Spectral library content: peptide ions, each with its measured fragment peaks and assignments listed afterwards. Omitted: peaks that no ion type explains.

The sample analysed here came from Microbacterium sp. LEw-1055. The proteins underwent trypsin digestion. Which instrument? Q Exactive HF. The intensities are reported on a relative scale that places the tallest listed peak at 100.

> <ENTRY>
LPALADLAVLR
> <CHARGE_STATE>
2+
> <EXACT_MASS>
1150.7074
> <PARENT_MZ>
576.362
# Peak m/z|Int.|Annotation
86.097|83|imm(L/I)
141.103|67|PA-CO internal
169.097|100|PA internal
175.120|18|y1
183.150|24|a2
211.144|26|b2
282.182|71|b3
571.395|65|y5
757.456|32|y7
870.538|29|y8
941.593|50|y9
Estimated probability: 99%

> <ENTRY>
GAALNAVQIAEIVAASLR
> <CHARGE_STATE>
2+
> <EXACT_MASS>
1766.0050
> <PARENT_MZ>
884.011
# Peak m/z|Int.|Annotation
129.066|16|b2
157.135|10|AL-CO internal
175.119|25|y1
185.129|10|AL internal
186.088|10|NA internal
200.103|71|b3
228.134|16|LN internal
285.156|12|NAV internal
299.172|35|ALN internal
370.210|11|AALN internal
410.204|35|b5-NH3
481.240|16|b6-NH3
498.269|11|b6
517.310|11|y5
616.378|13|y6
729.454|16|y7
858.500|31|y8
929.538|60|y9
1042.624|45|y10
1170.681|100|y11
1269.755|37|y12
1454.841|13|y14
Estimated probability: 99%